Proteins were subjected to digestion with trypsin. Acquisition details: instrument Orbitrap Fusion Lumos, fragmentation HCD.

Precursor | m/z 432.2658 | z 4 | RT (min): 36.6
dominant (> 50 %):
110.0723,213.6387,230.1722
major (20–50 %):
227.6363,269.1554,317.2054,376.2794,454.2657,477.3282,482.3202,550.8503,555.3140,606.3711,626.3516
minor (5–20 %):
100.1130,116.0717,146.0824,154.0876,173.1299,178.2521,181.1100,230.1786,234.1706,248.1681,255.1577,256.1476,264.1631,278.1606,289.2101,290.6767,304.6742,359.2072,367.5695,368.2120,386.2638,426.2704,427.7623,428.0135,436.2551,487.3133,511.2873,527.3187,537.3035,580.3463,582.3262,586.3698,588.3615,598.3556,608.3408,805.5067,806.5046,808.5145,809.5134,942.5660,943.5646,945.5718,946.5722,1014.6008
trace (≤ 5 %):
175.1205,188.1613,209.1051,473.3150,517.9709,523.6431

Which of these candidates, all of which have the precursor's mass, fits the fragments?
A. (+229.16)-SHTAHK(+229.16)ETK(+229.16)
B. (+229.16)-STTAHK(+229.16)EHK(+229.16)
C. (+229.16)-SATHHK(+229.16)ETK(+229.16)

A, which is (+229.16)-SHTAHK(+229.16)ETK(+229.16).

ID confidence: 0.99
Matched peaks: y1 (376.2794); y2 (477.3282); y3 (606.3711); y4^2+ (482.3202); y5^2+ (550.8503); y5^3+ (367.5695); y6^2+ (586.3698); b1 (317.2054); b2 (454.2657); b2^2+ (227.6363); b3 (555.3140); b3^2+ (278.1606); b4 (626.3516); y3-H2O (588.3615); y4-H2O^2+ (473.3150); b2-H2O (436.2551); b3-H2O (537.3035); b3-H2O^2+ (269.1554); b4-H2O (608.3408); b4-H2O^2+ (304.6742); a1 (289.2101); a2 (426.2704); a3 (527.3187); a4 (598.3556); parent-H2O^4+ (427.7623); internal-AH-CO (181.1100); internal-AH (209.1051); internal-K(+229.16)E (487.3133); Imm-H (110.0723); cleaved tag (230.1722); parent-H2O^4+ M+1 (428.0135)